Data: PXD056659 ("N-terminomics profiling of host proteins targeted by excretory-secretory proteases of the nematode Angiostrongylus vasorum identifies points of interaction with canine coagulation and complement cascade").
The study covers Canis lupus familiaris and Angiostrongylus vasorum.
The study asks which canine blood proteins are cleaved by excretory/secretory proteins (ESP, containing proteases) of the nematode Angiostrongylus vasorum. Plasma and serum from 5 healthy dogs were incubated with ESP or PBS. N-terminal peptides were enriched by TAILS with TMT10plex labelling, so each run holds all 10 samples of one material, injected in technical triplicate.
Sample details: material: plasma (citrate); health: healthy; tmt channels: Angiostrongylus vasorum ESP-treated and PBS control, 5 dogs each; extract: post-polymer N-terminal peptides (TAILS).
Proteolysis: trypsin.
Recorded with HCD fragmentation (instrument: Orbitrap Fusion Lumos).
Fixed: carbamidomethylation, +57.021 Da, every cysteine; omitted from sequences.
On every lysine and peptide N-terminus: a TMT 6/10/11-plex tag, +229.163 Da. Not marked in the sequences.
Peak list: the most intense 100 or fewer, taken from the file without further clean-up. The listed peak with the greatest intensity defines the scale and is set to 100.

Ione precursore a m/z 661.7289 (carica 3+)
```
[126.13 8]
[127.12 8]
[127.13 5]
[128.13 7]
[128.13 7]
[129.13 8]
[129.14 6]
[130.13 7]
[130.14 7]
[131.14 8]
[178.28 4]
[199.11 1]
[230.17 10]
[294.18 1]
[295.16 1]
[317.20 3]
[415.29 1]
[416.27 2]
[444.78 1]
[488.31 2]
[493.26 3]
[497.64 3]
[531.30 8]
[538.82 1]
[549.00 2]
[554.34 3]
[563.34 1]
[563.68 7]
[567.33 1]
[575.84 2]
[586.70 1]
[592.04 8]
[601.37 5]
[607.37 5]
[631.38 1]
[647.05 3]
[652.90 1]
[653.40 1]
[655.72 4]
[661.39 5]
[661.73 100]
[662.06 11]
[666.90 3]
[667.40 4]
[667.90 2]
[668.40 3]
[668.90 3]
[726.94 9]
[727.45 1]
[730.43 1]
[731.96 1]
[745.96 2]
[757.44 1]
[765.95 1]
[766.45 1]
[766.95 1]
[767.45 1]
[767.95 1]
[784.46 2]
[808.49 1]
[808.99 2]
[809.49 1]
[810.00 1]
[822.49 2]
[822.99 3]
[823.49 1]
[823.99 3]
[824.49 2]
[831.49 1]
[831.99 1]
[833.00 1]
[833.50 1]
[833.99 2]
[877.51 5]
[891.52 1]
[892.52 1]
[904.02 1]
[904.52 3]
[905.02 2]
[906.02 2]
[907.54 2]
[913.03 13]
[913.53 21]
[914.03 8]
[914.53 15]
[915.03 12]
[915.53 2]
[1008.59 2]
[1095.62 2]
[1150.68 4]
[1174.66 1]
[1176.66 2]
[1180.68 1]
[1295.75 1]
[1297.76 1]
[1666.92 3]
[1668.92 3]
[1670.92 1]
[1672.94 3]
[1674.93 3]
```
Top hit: SVDKSTGKPTLY
Conf.: 99%
Alternatives: none found
Mods: only the fixed ones; Formula: C81[13C]12H154N17[15N]3O26; Calculated monoisotopic mass: 1982.1657 Da; Mass error: -0.4 ppm; Share of listed intensity explained: 53%; Backbone bonds with an ion: 9 of 11; Neutral mass: 1982.165 Da; Order not fixed by the main ion series: P9-T10, L11-Y12
Peak identities: 295.16 y2 +LY; 493.26 y4 +PT; 907.54 y6 +GK; 1008.59 y7 +T; 1095.62 y8 +S; 726.94 y9^2 +K; 784.46 y10^2 +D; 833.99 y11^2 +V; 317.20 b1 +S; 416.27 b2 +V; 531.30 b3 +D; 444.78 b4^2 +K; 538.82 b6^2 +ST; 567.33 b7^2 +G; 745.96 b8^2 +K; 655.72 prec-H2O^3; 661.73 prec^3; 230.17 tag ion; 126.13 reporter ion; 127.12 reporter ion; 127.13 reporter ion; 128.13 reporter ion; 128.13 reporter ion; 129.13 reporter ion; 129.14 reporter ion; 130.13 reporter ion; 130.14 reporter ion; 131.14 reporter ion; 662.06 prec^3+i; 727.45 y9^2+i